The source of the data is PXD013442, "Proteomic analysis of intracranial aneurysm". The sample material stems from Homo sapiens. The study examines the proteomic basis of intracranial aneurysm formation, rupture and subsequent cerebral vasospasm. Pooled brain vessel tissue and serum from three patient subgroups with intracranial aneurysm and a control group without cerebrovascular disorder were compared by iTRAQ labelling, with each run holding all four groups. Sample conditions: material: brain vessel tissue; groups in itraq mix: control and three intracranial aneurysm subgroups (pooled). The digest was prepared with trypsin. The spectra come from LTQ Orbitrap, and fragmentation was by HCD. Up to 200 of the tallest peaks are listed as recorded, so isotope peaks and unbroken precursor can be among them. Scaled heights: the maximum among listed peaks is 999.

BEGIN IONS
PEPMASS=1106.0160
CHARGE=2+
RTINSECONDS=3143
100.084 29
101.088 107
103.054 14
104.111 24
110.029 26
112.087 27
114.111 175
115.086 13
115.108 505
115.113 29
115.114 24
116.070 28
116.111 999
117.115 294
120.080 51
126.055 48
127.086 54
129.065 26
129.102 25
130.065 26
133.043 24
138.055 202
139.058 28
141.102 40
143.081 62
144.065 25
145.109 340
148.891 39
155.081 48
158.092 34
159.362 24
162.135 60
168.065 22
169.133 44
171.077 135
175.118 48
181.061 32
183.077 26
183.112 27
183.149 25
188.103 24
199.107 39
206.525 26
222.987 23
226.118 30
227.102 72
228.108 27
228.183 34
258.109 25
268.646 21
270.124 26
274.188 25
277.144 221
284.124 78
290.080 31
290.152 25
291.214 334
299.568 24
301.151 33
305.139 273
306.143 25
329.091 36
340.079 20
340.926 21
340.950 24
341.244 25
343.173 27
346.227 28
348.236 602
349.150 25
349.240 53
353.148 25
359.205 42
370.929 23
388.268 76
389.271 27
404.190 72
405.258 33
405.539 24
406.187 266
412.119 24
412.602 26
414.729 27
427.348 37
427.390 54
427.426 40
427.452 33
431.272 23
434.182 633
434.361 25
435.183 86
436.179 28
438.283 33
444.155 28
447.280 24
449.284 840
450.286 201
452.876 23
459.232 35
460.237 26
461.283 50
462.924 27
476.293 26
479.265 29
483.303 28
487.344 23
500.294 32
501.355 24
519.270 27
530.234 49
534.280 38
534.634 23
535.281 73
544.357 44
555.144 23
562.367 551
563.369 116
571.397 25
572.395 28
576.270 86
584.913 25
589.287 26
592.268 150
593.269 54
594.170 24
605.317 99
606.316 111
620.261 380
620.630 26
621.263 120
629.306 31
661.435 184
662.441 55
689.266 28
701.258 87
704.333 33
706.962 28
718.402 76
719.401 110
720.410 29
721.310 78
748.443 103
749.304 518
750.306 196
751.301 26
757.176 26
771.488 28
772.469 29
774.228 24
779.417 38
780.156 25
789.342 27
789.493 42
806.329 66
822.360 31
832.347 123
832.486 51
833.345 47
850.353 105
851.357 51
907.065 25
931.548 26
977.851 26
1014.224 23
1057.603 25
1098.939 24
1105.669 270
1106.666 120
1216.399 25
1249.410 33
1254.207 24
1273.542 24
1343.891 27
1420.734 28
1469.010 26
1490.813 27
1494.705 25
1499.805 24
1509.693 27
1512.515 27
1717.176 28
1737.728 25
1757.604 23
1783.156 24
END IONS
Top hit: [iTRAQ4plex]-C[Carbamidomethyl]EWETPEGC[Carbamidomethyl]EQVLTGK[iTRAQ4plex]
How sure: 0.99
Elemental formula: C88[13C]6H147N23[15N]2O32S2
Precursor mass error: -2.4 ppm
Explained intensity: 64%
Backbone bonds with an ion: 11 of 15
Protein match: C4b-binding protein alpha chain (C4BPA, P04003)
Residues: 538-553
Species: Homo sapiens
Residues whose order the peaks leave open: P6-E10
Fragment annotation: tag reporter (114.11) | tag reporter (115.11) | tag reporter (115.11) | tag reporter (115.11) | tag reporter (116.11) | tag reporter (117.12) | imm(C(cam)) (133.04) | intact tag (145.11) | int(TP) (199.11) | int(PE) (227.10) | int(PE) isotope (228.11) | int(EQ) (258.11) | y1-NH3+ (274.19) | a1+ (277.14) | int(PEG) (284.12) | int(C[Carbamidomethyl]E) (290.08) | y1+ (291.21) | b1+ (305.14) | b1+ isotope (306.14) | y2+ (348.24) | y2+ isotope (349.24) | a2+ (406.19) | y3-H2O+ (431.27) | b2+ (434.18) | b2+ isotope (435.18) | int(PEGC[Carbamidomethyl]) (444.16) | y3+ (449.28) | y3+ isotope (450.29) | y4-H2O+ (544.36) | y4+ (562.37) | y4+ isotope (563.37) | a3+ (592.27) | a3+ isotope (593.27) | b3+ (620.26) | b3+ isotope (621.26) | y5+ (661.44) | y5+ isotope (662.44) | int(PEGC[Carbamidomethyl]EQ) (701.26) | a4+ (721.31) | b4+ (749.30) | b4+ isotope (750.31) | y6-H2O+ (771.49) | y6-NH3+ (772.47) | y6+ (789.49) | a5+ (822.36) | b5-H2O+ (832.35) | b5-H2O+ isotope (833.35) | b5+ (850.35) | b5+ isotope (851.36)